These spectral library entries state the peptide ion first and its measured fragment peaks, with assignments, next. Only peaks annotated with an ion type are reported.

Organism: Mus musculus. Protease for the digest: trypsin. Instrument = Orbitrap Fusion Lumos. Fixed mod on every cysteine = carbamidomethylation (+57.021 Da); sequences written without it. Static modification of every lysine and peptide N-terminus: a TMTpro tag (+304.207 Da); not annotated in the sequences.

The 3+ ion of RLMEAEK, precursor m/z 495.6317
Masse 102.055, Int. 461 immonium E;
Masse 104.053, Int. 298 immonium M;
Masse 231.162, Int. 122 b1++;
Masse 305.216, Int. 263 tag ion;
Masse 417.746, Int. 196 b4++;
Masse 451.323, Int. 999 y1+;
Masse 503.789, Int. 177 y6-H2O++;
Masse 557.372, Int. 667 b2-NH3+;
Masse 580.362, Int. 213 y2+;
Masse 651.397, Int. 300 y3+;
Masse 688.418, Int. 408 b3-NH3+;
Masse 762.429, Int. 126 y4-H2O+;
Masse 780.449, Int. 121 y4+;
Masse 817.461, Int. 381 b4-NH3+;
Masse 834.485, Int. 224 b4+;
Masse 888.494, Int. 150 b5-NH3+;
Masse 1006.564, Int. 292 y6-H2O+;
Masse 1034.557, Int. 227 b6+
Conf.: 98%

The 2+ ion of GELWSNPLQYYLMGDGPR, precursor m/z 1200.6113
Masse 136.076, Int. 32 immonium Y;
Masse 175.120, Int. 147 y1+;
Masse 255.147, Int. 59 y2-NH3+;
Masse 272.173, Int. 40 y2+;
Masse 305.216, Int. 70 tag ion;
Masse 312.166, Int. 96 y3-NH3+;
Masse 329.195, Int. 999 y3+;
Masse 339.204, Int. 89 PLQ internal;
Masse 362.240, Int. 70 b1+;
Masse 427.199, Int. 27 y4-NH3+;
Masse 444.224, Int. 19 y4+;
Masse 463.284, Int. 106 a2+;
Masse 484.216, Int. 23 y5-NH3+;
Masse 491.280, Int. 290 b2+;
Masse 501.246, Int. 39 y5+;
Masse 502.266, Int. 59 PLQY internal;
Masse 576.370, Int. 72 a3+;
Masse 604.364, Int. 243 b3+;
Masse 632.281, Int. 27 y6+;
Masse 745.372, Int. 50 y7+;
Masse 762.448, Int. 87 a4+;
Masse 790.448, Int. 119 b4+;
Masse 859.470, Int. 33 b5-H2O+;
Masse 877.479, Int. 94 b5+;
Masse 908.430, Int. 59 y8+;
Masse 963.521, Int. 59 a6+;
Masse 973.511, Int. 51 b6-H2O+;
Masse 991.517, Int. 178 b6+;
Masse 1071.508, Int. 85 y9+;
Masse 1181.533, Int. 22 y10-H2O+;
Masse 1182.549, Int. 26 y10-NH3+;
Masse 1409.689, Int. 170 y12+;
Masse 1523.746, Int. 25 y13+;
Masse 1610.766, Int. 40 y14+;
Masse 1796.869, Int. 25 y15+
Conf.: 99%

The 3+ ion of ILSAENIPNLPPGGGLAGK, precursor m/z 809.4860
Masse 212.104, Int. 413 PGG internal;
Masse 305.216, Int. 424 tag ion;
Masse 390.305, Int. 122 a1+;
Masse 418.302, Int. 247 b1+;
Masse 451.322, Int. 999 y1+;
Masse 529.321, Int. 347 y9++;
Masse 529.827, Int. 368 y9++ M+1;
Masse 531.389, Int. 158 b2+;
Masse 579.385, Int. 287 y3+;
Masse 618.414, Int. 126 b3+;
Masse 689.452, Int. 245 b4+;
Masse 818.504, Int. 329 b5+;
Masse 863.522, Int. 146 y7+;
Masse 932.541, Int. 321 b6+;
Masse 1045.622, Int. 236 b7+;
Masse 1057.640, Int. 216 y9+;
Masse 1058.647, Int. 262 y9+ M+1
Conf.: 99%